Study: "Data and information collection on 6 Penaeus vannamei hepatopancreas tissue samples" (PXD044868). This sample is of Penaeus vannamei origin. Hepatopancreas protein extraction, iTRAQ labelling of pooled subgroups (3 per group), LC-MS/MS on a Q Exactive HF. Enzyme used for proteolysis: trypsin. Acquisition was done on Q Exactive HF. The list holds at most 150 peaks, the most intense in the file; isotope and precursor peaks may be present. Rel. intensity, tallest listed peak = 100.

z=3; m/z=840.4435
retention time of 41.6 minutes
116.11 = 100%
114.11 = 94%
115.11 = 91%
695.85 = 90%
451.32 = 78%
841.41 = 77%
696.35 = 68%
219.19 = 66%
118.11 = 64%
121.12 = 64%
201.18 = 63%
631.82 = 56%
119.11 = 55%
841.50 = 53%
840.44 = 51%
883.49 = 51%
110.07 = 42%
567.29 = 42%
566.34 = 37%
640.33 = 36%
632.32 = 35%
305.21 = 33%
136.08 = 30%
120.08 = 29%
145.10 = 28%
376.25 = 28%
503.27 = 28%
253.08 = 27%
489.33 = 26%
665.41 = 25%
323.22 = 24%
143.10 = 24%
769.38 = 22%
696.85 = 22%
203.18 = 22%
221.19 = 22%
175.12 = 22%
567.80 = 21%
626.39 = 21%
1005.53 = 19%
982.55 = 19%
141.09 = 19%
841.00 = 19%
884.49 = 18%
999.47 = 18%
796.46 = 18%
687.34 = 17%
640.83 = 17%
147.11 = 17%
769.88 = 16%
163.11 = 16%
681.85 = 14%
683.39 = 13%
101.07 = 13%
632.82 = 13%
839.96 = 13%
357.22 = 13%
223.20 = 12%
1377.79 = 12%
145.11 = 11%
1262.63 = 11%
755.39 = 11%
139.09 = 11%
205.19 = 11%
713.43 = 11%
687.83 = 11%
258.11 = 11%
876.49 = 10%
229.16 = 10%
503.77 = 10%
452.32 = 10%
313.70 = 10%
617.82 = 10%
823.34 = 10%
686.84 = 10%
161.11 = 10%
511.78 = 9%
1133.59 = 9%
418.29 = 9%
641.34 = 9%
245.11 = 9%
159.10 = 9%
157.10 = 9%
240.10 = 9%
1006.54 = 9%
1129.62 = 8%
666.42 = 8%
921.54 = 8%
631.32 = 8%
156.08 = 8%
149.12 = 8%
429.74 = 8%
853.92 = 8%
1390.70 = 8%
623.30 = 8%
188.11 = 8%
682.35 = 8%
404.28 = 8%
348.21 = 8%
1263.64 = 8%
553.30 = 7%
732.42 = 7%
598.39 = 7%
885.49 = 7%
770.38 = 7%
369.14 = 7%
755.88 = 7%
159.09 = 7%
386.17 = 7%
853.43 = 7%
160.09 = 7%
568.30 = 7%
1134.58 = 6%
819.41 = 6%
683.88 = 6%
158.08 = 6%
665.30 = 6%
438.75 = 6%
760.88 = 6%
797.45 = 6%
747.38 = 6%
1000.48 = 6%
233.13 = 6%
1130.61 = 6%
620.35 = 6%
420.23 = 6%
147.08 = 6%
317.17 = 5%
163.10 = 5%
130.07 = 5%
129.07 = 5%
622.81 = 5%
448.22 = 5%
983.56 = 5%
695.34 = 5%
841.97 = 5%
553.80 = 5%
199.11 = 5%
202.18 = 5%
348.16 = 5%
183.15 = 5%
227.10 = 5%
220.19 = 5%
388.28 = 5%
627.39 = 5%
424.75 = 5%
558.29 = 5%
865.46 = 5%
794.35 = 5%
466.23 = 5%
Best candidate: [iTRAQ8plex]-ALHSYEQEQFVSMVDK[iTRAQ8plex] (0.99)
Modified residues: an iTRAQ 8-plex tag on the N-terminus and an iTRAQ 8-plex tag on K16 | Chemical formula: C98[13C]14H175N27[15N]2O34S | Error: +3.9 ppm | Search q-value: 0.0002
Identified fragments:
116.11: tag reporter
114.11: tag reporter
115.11: tag reporter
695.85: b(9)++
451.32: y(1)
696.35: b(9)++ isotope
118.11: tag reporter
121.12: tag reporter
631.82: b(8)++
119.11: tag reporter
840.44: precursor+++
883.49: y(5)
110.07: imm. H
567.29: b(7)++
566.34: y(2)
632.32: b(8)++ isotope
136.08: imm. Y
376.25: b(1)
503.27: b(6)++
489.33: b(2)
665.41: y(3)
769.38: b(10)++
696.85: b(9)++ 2nd isotope
567.80: b(7)++ isotope
626.39: b(3)
1005.53: b(6)
982.55: y(6)
884.49: y(5) isotope
796.46: y(4)
687.34: b(9)-NH3++
769.88: b(10)++ isotope
101.07: imm. Q
632.82: b(8)++ 2nd isotope
357.22: b(4)++
1262.63: b(8)
713.43: b(4)
687.83: b(9)-NH3++ isotope
258.11: int. EQ
876.49: b(5)
503.77: b(6)++ isotope
452.32: y(1) isotope
313.70: b(3)++
686.84: b(9)-H2O++
1133.59: b(7)
240.10: int. EQ-H2O
1006.54: b(6) isotope
1129.62: y(7)
666.42: y(3) isotope
429.74: b(5)-H2O++
853.92: b(12)-NH3++
1390.70: b(9)
623.30: b(8)-NH3++
348.21: b(4)-H2O++
1263.64: b(8) isotope
598.39: a(3)
885.49: y(5) 2nd isotope
770.38: b(10)++ 2nd isotope
386.17: int. QEQ
853.43: b(12)-H2O++
568.30: b(7)++ 2nd isotope
438.75: b(5)++
760.88: b(10)-NH3++
622.81: b(8)-H2O++
983.56: y(6) isotope
627.39: b(3) isotope
558.29: b(7)-H2O++